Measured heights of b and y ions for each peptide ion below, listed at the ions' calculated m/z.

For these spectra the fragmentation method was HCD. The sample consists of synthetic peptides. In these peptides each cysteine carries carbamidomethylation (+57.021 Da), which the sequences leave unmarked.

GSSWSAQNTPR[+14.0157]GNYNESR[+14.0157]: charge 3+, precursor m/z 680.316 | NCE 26
145.061	10	b2
276.167	30	y2
418.172	20	b4
560.778	80	y9++
611.302	70	y10++
668.324	160	y11++
732.353	260	y12++
767.871	380	y13++
811.388	999	y14++
904.427	160	y15++
947.943	60	y16++

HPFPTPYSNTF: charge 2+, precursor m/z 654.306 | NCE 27
166.086	989	y1
235.119	599	b2
267.134	769	y2
339.174	130	b6++
381.177	80	y3
382.187	180	b3
571.767	599	b10++
580.288	809	b5
728.325	220	y6
840.404	719	b7
926.425	110	y8
927.436	589	b8
1041.479	999	b9
1142.526	330	b10

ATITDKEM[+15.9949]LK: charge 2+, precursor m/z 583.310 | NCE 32
147.113	230	y1
173.092	390	b2
260.197	110	y2
286.176	30	b3
332.689	30	y5++
387.224	70	b4
407.232	170	y3
440.726	340	y7++
497.268	370	y8++
536.275	170	y4
547.792	250	y9++
664.370	280	y5
759.388	60	b7
779.397	430	y6
880.444	999	y7
906.424	60	b8
993.529	280	y8

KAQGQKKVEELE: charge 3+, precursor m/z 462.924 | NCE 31
148.060	999	y1
200.139	50	b2
261.145	150	y2
328.198	60	b3
385.238	40	b7++
434.772	40	b8++
499.293	110	b9++
513.278	50	b5
563.814	699	b10++
594.317	20	y10++
620.356	529	b11++
629.836	50	y11++
641.373	50	b6
746.393	10	y6
769.468	20	b7
868.536	10	b8

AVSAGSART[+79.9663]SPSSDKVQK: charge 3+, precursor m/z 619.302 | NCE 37
147.113	330	y1
171.113	859	b2
258.145	999	b3
275.171	589	y2
374.240	350	y3
502.335	410	y4
692.335	160	y12++
764.362	300	y14++
799.880	200	y15++
843.396	949	y16++
888.479	310	y8
975.511	230	y9

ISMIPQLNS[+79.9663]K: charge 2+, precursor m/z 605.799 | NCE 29
147.113	70	y1
201.123	150	b2
314.111	30	y2
332.164	250	b3
383.678	50	y6++
428.154	20	y3
445.248	70	b4
541.238	50	y4
766.349	999	y6
879.434	120	y7
1010.474	100	y8
1097.506	140	y9

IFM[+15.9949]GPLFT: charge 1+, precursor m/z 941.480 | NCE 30
261.160	330	b2
267.134	460	y2
408.195	390	b3
465.217	260	b4
477.271	709	y4
562.269	999	b5
675.353	470	b6
681.328	460	y6
822.422	230	b7
828.396	90	y7

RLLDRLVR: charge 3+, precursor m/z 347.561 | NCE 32
175.119	899	y1
270.192	480	b2
272.190	999	y4++
274.187	529	y2
327.706	639	b5++
329.703	60	y5++
383.277	310	b3
384.248	90	b6++
386.245	300	y6++
387.271	689	y3
433.782	120	b7++
442.787	739	y7++
498.303	809	b4